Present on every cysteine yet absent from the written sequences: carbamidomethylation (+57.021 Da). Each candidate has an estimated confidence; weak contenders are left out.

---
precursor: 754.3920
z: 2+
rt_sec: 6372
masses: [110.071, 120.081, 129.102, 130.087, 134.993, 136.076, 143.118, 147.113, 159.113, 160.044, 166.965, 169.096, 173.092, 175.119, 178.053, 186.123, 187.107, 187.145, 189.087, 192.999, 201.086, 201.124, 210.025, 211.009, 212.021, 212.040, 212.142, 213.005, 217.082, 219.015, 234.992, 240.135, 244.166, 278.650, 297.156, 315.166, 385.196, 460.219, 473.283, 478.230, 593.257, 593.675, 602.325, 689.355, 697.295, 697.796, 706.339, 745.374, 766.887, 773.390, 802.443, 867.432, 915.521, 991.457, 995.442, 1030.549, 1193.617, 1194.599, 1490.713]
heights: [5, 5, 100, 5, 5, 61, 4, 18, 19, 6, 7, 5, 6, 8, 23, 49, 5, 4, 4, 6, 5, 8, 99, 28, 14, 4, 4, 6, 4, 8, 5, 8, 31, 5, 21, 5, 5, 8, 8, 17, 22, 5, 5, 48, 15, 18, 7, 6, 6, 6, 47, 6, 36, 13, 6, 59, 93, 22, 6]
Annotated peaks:
175.119,y1
473.283,y4
602.325,y5
689.355,y6
802.443,y7
915.521,y8
1030.549,y9
1193.617,y10
315.166,b3
478.230,b4
593.257,b5
706.339,b6
297.156,b3-H2O
460.219,b4-H2O
186.123,internal-GK
189.087,internal-SE-CO
201.124,internal-LS
217.082,internal-SE
136.076,Imm-Y
Call: (+42.01)-SGKYDLLSEQGLR
Probability: 0.98
PTMs: acetylation on the N-terminus | Elemental formula: C65H106N18O23 | Mass error: +1.1 ppm | Share of listed intensity explained: 48% | Backbone bonds with an ion: 8 of 12 | Species: Drosophila melanogaster | Neutral mass: 1506.769 Da | Residues the ladder does not order: S1-K3, Q10-L12

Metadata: The material is from Drosophila melanogaster. Sample details: material: whole larvae lysate; extract: anti-Myc immunoprecipitation. Proteins were proteolysed with trypsin. Instrument | Q Exactive.